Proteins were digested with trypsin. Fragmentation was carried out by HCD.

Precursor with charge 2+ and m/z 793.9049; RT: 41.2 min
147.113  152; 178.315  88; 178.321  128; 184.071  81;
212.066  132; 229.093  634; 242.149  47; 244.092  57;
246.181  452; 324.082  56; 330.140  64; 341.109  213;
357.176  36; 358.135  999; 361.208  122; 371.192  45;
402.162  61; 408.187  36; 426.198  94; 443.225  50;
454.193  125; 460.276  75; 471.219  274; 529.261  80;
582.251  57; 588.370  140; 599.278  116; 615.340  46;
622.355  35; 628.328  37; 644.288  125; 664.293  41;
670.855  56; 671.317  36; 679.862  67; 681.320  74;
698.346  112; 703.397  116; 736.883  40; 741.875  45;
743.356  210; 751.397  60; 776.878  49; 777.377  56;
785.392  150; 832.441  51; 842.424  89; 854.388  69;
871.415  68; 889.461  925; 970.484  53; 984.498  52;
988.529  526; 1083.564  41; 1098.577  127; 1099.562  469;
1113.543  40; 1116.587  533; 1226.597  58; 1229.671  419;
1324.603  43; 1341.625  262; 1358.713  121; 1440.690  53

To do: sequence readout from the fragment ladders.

For precursor m/z 793.9049 and charge 2+: neutral mass 1585.795 Da.

The y ions, taken from the C-terminus, build up from water plus a proton (19.018):
y1 147.113: +128.095 = K
y2 246.181: +99.068 = V
y3 361.208: +115.027 = D
y4 460.276: +99.068 = V
y5 588.370: +128.094 = K
y6 703.397: +115.027 = D
y7 832.441: +129.044 = E
y8 889.461: +57.020 = G
y9 988.529: +99.068 = V
y10 1116.587: +128.058 = Q
y11 1229.671: +113.084 = L/I
y12 1358.713: +129.042 = E
From the last y ion to the intact peptide (MH+): 228.09 = maybe M + P, or N + N; order not shown

b ladder as read from the N-terminus, with a proton (1.007) as the base:
b2 229.093: +228.086 = maybe M + P, or N + N; order not shown
b3 358.135: +129.042 = E
b4 471.219: +113.084 = L/I
b5 599.278: +128.059 = Q
b6 698.346: +99.068 = V
b? 1226.597: +528.251 = an unresolved gap
b? 1341.625: +115.028 = D
b? 1440.690: +99.065 = V
Spacing between the final b ion and MH+ minus water: 128.10 = K

Result: {228.086}ELQVGEDKVDVK, incomplete where a mass is shown. L = Leu or Ile.

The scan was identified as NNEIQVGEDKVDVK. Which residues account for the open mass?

228.086 = NN (calculated 228.086)
Peptide mass: 1585.795 Da (calculated).

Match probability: 99%
Peak annotations: b3 at 358.14, y8 at 889.46, b2 at 229.09, y10 at 1116.59, y9 at 988.53, y10-NH3 at 1099.56, y2 at 246.18, y11 at 1229.67, b4 at 471.22, b12 at 1341.63, b3-NH3 at 341.11, y1 at 147.11, p-NH3 2+ at 785.39, y5 at 588.37, b2-NH3 at 212.07, y10-H2O at 1098.58, b4-NH3 at 454.19, y3 at 361.21, y12 at 1358.71, y6 at 703.40, b5 at 599.28, b6 at 698.35, y4 at 460.28, b6-NH3 at 681.32, y12 2+ at 679.86, a3 at 330.14, b11 at 1226.60, b5-NH3 at 582.25, int NE at 244.09, y12-H2O 2+ at 670.86, b13 at 1440.69, y7 at 832.44, a4 at 443.23, int IQ at 242.15, y11 2+ at 615.34, int EIQ at 371.19, b12-NH3 at 1324.60, y13 2+ at 736.88, int NEI at 357.18, b12 2+ at 671.32